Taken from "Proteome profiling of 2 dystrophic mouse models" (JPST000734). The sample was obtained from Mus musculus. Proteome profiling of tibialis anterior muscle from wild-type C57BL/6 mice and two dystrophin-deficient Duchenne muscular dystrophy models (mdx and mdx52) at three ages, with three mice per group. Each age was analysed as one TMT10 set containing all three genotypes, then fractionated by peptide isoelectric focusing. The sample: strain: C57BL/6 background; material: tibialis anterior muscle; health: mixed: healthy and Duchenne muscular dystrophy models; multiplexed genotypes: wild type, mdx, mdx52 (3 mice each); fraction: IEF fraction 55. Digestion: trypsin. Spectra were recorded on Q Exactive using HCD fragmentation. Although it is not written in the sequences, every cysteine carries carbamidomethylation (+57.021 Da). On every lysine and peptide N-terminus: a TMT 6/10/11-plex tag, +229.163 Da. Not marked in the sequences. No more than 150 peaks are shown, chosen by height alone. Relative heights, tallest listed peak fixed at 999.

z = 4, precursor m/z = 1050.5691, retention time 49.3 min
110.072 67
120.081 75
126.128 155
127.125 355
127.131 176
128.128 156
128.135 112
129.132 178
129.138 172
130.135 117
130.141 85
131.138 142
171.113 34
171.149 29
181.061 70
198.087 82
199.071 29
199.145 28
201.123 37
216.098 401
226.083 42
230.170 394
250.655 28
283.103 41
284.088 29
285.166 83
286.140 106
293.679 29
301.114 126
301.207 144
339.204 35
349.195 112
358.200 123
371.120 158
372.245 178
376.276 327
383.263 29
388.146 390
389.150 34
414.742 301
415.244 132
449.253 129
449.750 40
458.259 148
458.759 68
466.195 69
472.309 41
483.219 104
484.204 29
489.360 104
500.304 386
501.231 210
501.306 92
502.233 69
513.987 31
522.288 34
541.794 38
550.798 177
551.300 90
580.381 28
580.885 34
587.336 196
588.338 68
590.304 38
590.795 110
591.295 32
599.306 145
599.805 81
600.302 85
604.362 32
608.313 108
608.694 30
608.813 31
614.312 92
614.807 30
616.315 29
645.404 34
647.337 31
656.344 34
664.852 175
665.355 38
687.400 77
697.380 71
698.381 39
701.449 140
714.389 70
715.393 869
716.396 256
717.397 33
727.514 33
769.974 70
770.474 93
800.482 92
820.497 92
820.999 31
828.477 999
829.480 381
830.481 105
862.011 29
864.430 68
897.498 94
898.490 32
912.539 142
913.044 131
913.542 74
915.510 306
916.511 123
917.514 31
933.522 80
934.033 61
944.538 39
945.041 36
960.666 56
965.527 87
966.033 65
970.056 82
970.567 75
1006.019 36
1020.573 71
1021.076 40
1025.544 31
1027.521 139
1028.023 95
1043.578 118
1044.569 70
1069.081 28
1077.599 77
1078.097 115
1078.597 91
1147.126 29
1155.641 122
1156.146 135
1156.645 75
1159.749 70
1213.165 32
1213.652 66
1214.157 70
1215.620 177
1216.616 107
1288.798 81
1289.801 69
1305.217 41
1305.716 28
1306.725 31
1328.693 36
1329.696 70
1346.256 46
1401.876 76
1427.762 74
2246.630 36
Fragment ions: 376.276: y1 +K; 489.360: y2 +I; 960.666: y4 +NK; 1159.749: y6 +AQ; 580.381: y6²⁺; 1288.798: y7 +E; 1401.876: y8 +L; 701.449: y8²⁺; 769.974: y9²⁺ +H; 820.497: y10²⁺ +T; 944.538: y12²⁺ +TM[+15.9949]; 301.207: b1 +A; 372.245: b2 +A; 500.304: b3 +Q; 587.336: b4 +S; 715.393: b5 +Q; 828.477: b6 +L; 915.510: b7 +S; 1043.578: b8 +Q; 1215.620: b10 +GD; 1328.693: b11 +L; 1427.762: b12 +V; 912.539: y12-CH4SO²⁺; 697.380: b5-H2O; 897.498: b7-H2O; 898.490: b7-NH3; 472.309: a3; 687.400: a5; 800.482: a6; 171.113: int(VA); 171.149: int(VV-CO); 198.087: int(QS-H2O); 199.145: int(VV); 201.123: int(LS); 216.098: int(QS); 286.140: int(GDL); 301.114: int(QGD); 383.263: int(LVVA); 388.146: int(SQGD); 110.072: imm H; 230.170: intact tag; 126.128: reporter ion; 127.125: reporter ion; 127.131: reporter ion; 128.128: reporter ion; 128.135: reporter ion; 129.132: reporter ion; 129.138: reporter ion; 130.135: reporter ion; 130.141: reporter ion; 131.138: reporter ion; 389.150: int(SQGD) 13C; 501.306: b3 13C; 580.885: y6²⁺ 13C; 588.338: b4 13C; 698.381: b5-H2O 13C; 716.396: b5 13C; 717.397: b5 13C2; 770.474: y9²⁺ 13C; 820.999: y10²⁺ 13C; 829.480: b6 13C; 830.481: b6 13C2; 913.044: y12-CH4SO²⁺ 13C; 913.542: y12-CH4SO²⁺ 13C2; 916.511: b7 13C; 917.514: b7 13C2; 945.041: y12²⁺ 13C; 1216.616: b10 13C; 1289.801: y7 13C
Interpretation: AAQSQLSQGDLVVAIDGVNTDTM[+15.9949]THLEAQNKIK - almost certain, 99%
Modified residues: oxidation on M23
Theoretical neutral mass: 4198.2512 Da
Precursor error: -0.9 ppm
Bonds covered: 20 of 32
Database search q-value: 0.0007
Protein match: LIM domain-binding protein 3 (Ldb3, Q9JKS4)
Location: 38-70
Species: Mus musculus
Neutral mass: 4198.247 Da
Residues whose order the peaks leave open: G9-D10, V13-D21, T22-M23, A28-Q29, N30-K31